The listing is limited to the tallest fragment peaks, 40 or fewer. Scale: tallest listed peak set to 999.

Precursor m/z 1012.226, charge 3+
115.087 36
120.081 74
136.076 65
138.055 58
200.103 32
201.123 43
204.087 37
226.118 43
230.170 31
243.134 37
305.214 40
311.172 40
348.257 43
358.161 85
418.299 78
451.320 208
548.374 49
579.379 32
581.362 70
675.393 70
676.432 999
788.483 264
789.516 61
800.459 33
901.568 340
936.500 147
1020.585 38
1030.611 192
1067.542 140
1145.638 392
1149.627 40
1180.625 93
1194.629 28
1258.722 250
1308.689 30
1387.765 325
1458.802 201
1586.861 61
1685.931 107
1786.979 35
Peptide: [+304.2071]-IQEIIEDLEAQVTVEC[+57.0215]AIPQK[+304.2071] (almost certain, 99%)
Mods: a TMTpro tag on the N-terminus, carbamidomethylation on C16 and a TMTpro tag on K21
Elemental formula: C121[13C]14H226N28[15N]4O43S
Calculated mass: 3033.6553 Da
Backbone bonds with an ion: 17 of 20
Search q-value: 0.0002
Source protein: Vigilin (Hdlbp, A6JR04)
Taxon: Rattus norvegicus
Order not shown by the fragments: Q2-I4, C16-A17
Identified fragments:
  676.432 y3
  1145.638 b7
  901.568 b5
  1387.765 b9
  788.483 b4
  1258.722 b8
  451.320 y1
  1458.802 b10
  1030.611 b6
  1685.931 b12
  358.161 IED internal
  418.299 b1
  1586.861 b11
  789.516 y4
  226.118 PQ internal
  201.123 VT internal
  1149.627 y7
  305.214 tag ion
  1020.585 y6
  243.134 EI internal
  1786.979 b13
  579.379 y2
  200.103 AQ internal

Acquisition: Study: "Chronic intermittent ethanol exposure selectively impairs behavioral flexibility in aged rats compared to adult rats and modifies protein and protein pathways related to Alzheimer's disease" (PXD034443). The sample was taken from Rattus norvegicus. The sample: material: hippocampus; time: young adult (8 weeks old at start); tmt mix: ethanol gavage and water gavage rats; fraction: 24. Protein digestion was performed with trypsin. The experiment used Q Exactive HF as its mass spectrometer.